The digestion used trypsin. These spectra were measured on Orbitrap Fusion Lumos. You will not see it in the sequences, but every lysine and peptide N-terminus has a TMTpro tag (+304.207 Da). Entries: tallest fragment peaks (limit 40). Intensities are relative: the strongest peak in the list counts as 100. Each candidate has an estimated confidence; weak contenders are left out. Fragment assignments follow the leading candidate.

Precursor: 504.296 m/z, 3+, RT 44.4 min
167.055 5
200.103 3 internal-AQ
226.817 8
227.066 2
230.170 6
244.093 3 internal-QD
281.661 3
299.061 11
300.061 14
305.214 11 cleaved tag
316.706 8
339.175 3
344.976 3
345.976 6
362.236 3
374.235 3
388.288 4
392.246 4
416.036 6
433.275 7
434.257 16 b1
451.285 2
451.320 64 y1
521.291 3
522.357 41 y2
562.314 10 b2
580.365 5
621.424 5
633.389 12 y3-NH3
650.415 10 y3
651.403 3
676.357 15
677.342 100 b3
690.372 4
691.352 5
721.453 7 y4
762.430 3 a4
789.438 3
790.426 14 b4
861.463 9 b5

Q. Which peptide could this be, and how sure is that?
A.
  EQDIAQAK (confidence 0.99)

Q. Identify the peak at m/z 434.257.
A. The signal at m/z 434.257 is annotated b1: the first residue (E), charge 1+.

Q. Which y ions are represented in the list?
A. y1, y2, y3 and y4.

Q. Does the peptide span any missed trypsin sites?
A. None.